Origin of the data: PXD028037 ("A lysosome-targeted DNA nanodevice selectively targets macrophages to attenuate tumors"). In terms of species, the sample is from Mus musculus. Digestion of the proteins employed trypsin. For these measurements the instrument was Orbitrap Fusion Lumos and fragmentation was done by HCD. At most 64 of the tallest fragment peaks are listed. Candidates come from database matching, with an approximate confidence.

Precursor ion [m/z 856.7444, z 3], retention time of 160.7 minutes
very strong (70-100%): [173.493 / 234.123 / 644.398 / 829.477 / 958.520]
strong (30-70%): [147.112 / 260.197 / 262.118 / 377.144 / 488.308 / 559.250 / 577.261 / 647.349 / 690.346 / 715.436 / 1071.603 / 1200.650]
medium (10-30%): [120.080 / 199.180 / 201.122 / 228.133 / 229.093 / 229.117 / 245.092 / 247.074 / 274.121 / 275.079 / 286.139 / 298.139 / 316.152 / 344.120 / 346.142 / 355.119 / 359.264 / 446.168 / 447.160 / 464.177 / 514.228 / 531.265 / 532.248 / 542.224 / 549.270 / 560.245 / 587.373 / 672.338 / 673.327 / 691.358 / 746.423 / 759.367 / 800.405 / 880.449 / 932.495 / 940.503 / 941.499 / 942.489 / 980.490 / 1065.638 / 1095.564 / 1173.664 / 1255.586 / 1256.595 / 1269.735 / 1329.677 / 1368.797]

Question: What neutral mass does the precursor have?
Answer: 2567.211 Da, calculated as (m/z − 1.00728) × 3.

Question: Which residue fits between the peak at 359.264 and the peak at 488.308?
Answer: Taking the difference yields 129.044, in agreement with glutamate (E), residue mass 129.043.

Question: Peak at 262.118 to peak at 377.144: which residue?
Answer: A difference of 115.026 is observed; it matches aspartate (D), residue mass 115.027.

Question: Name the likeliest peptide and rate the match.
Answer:
1. NFDSLISSNC(cam)TEELENAGVEVLK (99%)

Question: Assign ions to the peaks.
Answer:
ion	m/z
F immonium	120.080
y1	147.112
int SL	201.122
int AGV	228.133
int VE	229.117
a2	234.123
b2-17	245.092
y2	260.197
b2	262.118
int NC(cam)	275.079
int GVE	286.139
int DSL-18	298.139
int DSL	316.152
y3	359.264
b3	377.144
b4-18	446.168
b4	464.177
y4	488.308
a5	549.270
b5-18	559.250
b5	577.261
y5	587.373
y6	644.398
b6-18	672.338
b6-17	673.327
b6	690.346
y7	715.436
b7-18	759.367
y8	829.477
y9-18	940.503
y9-17	941.499
y9	958.520
y10	1071.603
y11	1200.650
y12	1329.677

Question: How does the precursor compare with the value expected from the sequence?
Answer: From the calculated m/z, 856.7426, an error of +2.0 ppm follows.

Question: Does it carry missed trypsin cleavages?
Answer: The peptide contains none.

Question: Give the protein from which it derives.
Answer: Glutathione reductase, mitochondrial (Gsr, P47791), residues 247 to 269.